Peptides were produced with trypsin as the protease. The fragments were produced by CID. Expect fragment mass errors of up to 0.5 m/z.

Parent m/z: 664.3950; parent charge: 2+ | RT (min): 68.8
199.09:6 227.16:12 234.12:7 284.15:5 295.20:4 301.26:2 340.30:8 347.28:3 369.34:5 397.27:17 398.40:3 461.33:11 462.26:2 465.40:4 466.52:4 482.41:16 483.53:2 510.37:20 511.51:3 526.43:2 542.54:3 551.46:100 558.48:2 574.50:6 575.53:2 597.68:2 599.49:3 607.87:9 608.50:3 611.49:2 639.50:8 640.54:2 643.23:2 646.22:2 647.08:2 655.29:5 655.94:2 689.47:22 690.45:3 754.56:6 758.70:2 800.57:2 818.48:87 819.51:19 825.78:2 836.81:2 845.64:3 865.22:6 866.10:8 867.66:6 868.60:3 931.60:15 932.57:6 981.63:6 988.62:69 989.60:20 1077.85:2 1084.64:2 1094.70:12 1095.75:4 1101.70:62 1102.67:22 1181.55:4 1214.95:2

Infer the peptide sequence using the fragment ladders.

The precursor ion at m/z 664.3950 carries charge 2+, so its neutral mass is 1326.775 Da.

y series, reading in from the C-terminus, initial value water plus a proton (19.018):
y2 234.12: +215.10 = perhaps K/Q + S, or N + T (order unknown)
y3 347.28: +113.16 = L/I
y4 461.33: +114.05 = N
y5 574.50: +113.17 = L/I
y6 689.47: +114.97 = D
y7 818.48: +129.01 = E
y8 931.60: +113.12 = L/I
y9 988.62: +57.02 = G
y10 1101.70: +113.08 = L/I
Step from the last y ion to MH+: 226.08 = perhaps E + P, or L/I + L/I (order unknown)

b ladder from the N-terminus, baseline proton = 1.007:
b2 227.16: +226.15 = perhaps E + P, or L/I + L/I (order unknown)
b3 340.30: +113.14 = L/I
b4 397.27: +56.97 = G
b5 510.37: +113.10 = L/I
b6 639.50: +129.13 = E
b7 754.56: +115.06 = D
b8 867.66: +113.10 = L/I
b9 981.63: +113.97 = N
b10 1094.70: +113.07 = L/I
The whole peptide (MH+ - H2O) lies 215.07 above the last b ion, matching perhaps K/Q + S, or N + T (order unknown)

Partial sequence: [226.15 Da]LGLEDLNL[215.10 Da]. I and L are not distinguished.

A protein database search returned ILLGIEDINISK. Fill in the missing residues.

The gap of 226.15 is IL, calculated 226.168.
The gap of 215.10 is SK, calculated 215.127.
The peptide's calculated mass is 1326.776 Da.

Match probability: 99%
Assigned peaks: 227.16 is b2, 234.12 is y2, 340.30 is b3, 347.28 is y3, 369.34 is a4, 397.27 is b4, 398.40 is b4 iso1, 461.33 is y4, 462.26 is y4 iso1, 466.52 is y8(2+), 482.41 is a5, 510.37 is b5, 511.51 is b5 iso1, 551.46 is y10(2+), 574.50 is y5, 575.53 is y5 iso1, 607.87 is y11(2+), 639.50 is b6, 640.54 is b6 iso1, 689.47 is y6, 690.45 is y6 iso1, 754.56 is b7, 800.57 is y7-H2O, 818.48 is y7, 819.51 is y7 iso1, 867.66 is b8, 868.60 is b8 iso1, 931.60 is y8, 932.57 is y8 iso1, 981.63 is b9, 988.62 is y9, 989.60 is y9 iso1, 1094.70 is b10, 1095.75 is b10 iso1, 1101.70 is y10, 1102.67 is y10 iso1